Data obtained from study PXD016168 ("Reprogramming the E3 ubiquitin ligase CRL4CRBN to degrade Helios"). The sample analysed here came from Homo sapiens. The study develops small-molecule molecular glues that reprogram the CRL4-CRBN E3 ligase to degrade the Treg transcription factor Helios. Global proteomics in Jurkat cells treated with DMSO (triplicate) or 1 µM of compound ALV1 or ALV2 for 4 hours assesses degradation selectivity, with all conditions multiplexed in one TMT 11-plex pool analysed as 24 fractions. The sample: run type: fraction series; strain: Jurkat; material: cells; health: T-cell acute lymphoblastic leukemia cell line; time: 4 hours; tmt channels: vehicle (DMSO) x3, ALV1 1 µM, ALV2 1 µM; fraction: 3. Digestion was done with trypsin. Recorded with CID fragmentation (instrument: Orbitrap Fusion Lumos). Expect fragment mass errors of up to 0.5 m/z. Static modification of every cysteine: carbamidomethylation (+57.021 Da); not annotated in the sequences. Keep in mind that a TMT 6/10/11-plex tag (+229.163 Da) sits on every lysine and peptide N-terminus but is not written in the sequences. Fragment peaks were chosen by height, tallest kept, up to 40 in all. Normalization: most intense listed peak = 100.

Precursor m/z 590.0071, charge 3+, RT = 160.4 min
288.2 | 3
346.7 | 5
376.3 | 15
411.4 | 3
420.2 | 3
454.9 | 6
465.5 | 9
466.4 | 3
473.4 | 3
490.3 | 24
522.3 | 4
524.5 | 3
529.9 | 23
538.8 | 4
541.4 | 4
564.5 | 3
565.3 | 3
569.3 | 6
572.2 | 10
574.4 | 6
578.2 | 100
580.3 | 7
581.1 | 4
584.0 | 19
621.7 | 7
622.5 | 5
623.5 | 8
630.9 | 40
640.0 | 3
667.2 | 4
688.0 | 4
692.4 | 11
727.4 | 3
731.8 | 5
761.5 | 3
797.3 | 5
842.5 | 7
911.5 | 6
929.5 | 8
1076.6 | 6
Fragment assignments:
376.3	y1 +K
490.3	y2 +N
692.4	y4 +TT
346.7	y4++
420.2	y5++ +F
541.4	b3 +VIV
727.4	b4 +W
842.5	b5 +D
929.5	b6 +S
465.5	b6++
1076.6	b7 +F
538.8	b7++
640.0	b9++ +TT
473.4	y2-NH3
574.4	y3-NH3
911.5	b6-H2O
529.9	b7-H2O++
580.3	b8-H2O++
630.9	b9-H2O++
584.0	precursor-H2O+++
Proposed peptide: VIVWDSFTTNK (near certain, 99%)
Formula: C77[13C]8H132N16[15N]2O22 | Theoretical neutral mass: 1766.9973 Da | Mass error: +1.2 ppm | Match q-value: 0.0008 | Organism: Homo sapiens | Observed mass: 1766.999 Da